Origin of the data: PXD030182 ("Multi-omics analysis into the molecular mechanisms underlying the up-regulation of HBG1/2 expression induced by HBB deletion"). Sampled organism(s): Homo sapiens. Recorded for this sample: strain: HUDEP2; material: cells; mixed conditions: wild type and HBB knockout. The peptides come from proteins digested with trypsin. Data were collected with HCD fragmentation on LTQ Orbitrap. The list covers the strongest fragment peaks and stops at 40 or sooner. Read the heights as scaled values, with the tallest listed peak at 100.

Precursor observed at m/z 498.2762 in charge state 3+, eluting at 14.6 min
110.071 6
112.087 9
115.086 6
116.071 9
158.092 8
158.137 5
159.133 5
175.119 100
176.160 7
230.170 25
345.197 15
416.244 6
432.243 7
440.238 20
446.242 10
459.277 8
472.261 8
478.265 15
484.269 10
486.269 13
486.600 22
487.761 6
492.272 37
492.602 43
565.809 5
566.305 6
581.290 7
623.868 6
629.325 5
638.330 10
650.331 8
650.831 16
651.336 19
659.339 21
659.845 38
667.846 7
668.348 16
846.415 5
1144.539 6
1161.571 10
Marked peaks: 175.119 y1 +R, 432.243 y5 2+, 345.197 b1 +(tmt)-D, 846.415 b5, 158.092 y1-NH3, 487.761 y6-H2O 2+, 565.809 y7-H2O 2+, 566.305 y7-NH3 2+, 484.269 b2-NH3, 651.336 b7-NH3 2+, 492.272 p-H2O 3+, 492.602 p-NH3 3+, 112.087 Imm-R-NH3, 230.170 tag ion
Best hit: (tmt)-DRESEK(tmt)DR
How sure: 0.99
Mods: a TMT 6/10/11-plex tag on the N-terminus and a TMT 6/10/11-plex tag on K6 | Elemental formula: C55[13C]8H107N17[15N]2O22 | Calculated monoisotopic mass: 1491.8047 Da | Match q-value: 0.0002 | Organism: Homo sapiens